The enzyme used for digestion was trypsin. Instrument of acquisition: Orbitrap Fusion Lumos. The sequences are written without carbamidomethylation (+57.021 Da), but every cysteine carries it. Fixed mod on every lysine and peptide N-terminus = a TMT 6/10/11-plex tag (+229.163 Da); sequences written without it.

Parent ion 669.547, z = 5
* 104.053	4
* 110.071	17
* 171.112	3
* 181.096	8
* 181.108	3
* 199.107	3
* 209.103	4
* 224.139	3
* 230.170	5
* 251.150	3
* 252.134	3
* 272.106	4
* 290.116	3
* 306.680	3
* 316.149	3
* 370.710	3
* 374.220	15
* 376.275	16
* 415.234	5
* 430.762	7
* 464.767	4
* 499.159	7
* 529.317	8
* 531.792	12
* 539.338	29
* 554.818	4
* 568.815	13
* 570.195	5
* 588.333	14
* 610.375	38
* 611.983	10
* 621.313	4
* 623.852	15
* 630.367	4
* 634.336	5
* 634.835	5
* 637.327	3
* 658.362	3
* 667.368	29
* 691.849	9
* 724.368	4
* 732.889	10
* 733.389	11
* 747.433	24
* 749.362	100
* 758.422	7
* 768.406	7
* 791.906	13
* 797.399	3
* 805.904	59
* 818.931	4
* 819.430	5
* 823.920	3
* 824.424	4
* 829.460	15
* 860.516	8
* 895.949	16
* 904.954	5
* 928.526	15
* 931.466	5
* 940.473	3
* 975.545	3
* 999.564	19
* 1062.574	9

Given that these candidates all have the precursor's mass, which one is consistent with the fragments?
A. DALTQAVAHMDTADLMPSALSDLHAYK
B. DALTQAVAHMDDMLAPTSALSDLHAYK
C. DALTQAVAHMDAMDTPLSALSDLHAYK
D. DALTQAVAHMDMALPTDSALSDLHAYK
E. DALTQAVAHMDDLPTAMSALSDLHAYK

DALTQAVAHMDDLPTAMSALSDLHAYK (E). Matched b and y ions: 22 for A, 23 for B, 22 for C, 23 for D and 29 for E.

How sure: secure
Marked peaks:
376.275  y1
539.338  y2
610.375  y3
747.433  y4
374.220  y4++
860.516  y5
430.762  y5++
975.545  y6
1062.574  y7
531.792  y7++
588.333  y8++
623.852  y9++
667.368  y10++
732.889  y11++
768.406  y12++
818.931  y13++
529.317  b3
630.367  b4
758.422  b5
829.460  b6
928.526  b7
999.564  b8
568.815  b9++
634.336  b10++
691.849  b11++
749.362  b12++
805.904  b13++
904.954  b15++
940.473  b16++
658.362  y10-H2O++
724.368  y11-NH3++
895.949  b15-H2O++
931.466  b16-H2O++
171.112  AV internal
181.096  PT-H2O internal
181.108  AH-CO internal
199.107  PT internal
209.103  AH internal
251.150  LH internal
272.106  AMS-H2O internal
290.116  AMS internal
316.149  LSD internal
499.159  HMDD internal
104.053  imm(M)
110.071  imm(H)
230.170  whole tag
634.835  b10++ 13C
733.389  y11++ 13C
819.430  y13++ 13C